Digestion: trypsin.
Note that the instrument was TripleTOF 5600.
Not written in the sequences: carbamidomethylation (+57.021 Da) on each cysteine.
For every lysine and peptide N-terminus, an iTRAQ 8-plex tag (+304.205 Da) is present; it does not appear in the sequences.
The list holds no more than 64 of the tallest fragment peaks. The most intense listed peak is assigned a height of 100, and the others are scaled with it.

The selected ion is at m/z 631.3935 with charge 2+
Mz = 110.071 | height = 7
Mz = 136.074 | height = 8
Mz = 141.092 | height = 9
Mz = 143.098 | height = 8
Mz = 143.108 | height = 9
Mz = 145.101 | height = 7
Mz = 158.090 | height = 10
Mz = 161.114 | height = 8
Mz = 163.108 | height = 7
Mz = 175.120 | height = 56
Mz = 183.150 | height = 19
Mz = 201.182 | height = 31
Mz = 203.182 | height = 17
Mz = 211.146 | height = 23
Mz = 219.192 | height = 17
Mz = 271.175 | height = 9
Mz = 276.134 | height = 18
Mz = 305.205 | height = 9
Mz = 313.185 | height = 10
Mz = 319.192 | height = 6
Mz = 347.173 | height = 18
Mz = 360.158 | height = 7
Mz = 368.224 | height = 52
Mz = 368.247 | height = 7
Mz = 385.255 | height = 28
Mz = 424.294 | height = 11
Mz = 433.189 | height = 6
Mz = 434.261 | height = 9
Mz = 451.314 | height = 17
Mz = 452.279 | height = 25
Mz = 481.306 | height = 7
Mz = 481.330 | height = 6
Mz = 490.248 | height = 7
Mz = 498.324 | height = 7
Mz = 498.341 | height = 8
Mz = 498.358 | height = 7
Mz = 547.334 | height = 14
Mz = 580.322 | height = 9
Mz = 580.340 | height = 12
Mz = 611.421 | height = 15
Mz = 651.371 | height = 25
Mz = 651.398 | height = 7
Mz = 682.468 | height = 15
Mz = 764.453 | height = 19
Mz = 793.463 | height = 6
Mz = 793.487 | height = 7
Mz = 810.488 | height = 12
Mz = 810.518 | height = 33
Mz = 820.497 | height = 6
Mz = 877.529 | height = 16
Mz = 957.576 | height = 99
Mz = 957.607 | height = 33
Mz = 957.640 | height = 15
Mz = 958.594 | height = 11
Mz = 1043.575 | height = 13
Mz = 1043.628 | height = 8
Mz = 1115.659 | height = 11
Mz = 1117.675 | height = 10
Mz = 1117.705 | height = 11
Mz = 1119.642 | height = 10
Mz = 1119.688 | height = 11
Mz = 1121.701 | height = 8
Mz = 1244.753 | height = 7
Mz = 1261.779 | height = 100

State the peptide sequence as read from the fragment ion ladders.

The precursor appears at m/z 631.3935 with charge 2+; its neutral mass is 1260.772 Da.

y series, C-terminal end first, starting from the mass of water plus a proton (19.018):
y1 175.120: +156.102 = R
y3 385.255: +210.135 = possibly L/I + P
y4 498.341: +113.086 = L/I
y5 611.421: +113.080 = L/I
y6 682.468: +71.047 = A
y7 810.518: +128.050 = Q
Final y -> MH+: 451.26 = F with the terminal +304.21

b ladder as read from the N-terminus, with a proton (1.007) as the base:
b1 452.279: +451.272 = F with the terminal +304.21
b2 580.340: +128.061 = Q
b3 651.371: +71.031 = A
b4 764.453: +113.082 = L/I
b5 877.529: +113.076 = L/I
Subtracting water and the last b ion from MH+: 366.24 = a gap, not read here

So far the sequence reads FQALL<gap 210.135>R, with masses in place of the unread parts. L is written for L/I.

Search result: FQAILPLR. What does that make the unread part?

The gap of 210.135 is PL, calculated 210.137.
Its calculated mass is 1260.786 Da, and the precursor gives 1260.772.

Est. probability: 0.99
What each peak is: 957.576 b6-NH3 | 175.120 y1 | 368.224 y3-NH3 | 810.518 y7 | 385.255 y3 | 452.279 b1 | 651.371 b3 | 211.146 int(LP) | 764.453 b4 | 183.150 int(LP-CO) | 877.529 b5 | 682.468 y6 | 611.421 y5 | 580.340 b2 | 424.294 a1 | 158.090 y1-NH3 | 313.185 int(QAI) | 271.175 y2-NH3 | 498.341 y4 | 481.306 y4-NH3 | 793.487 y7-NH3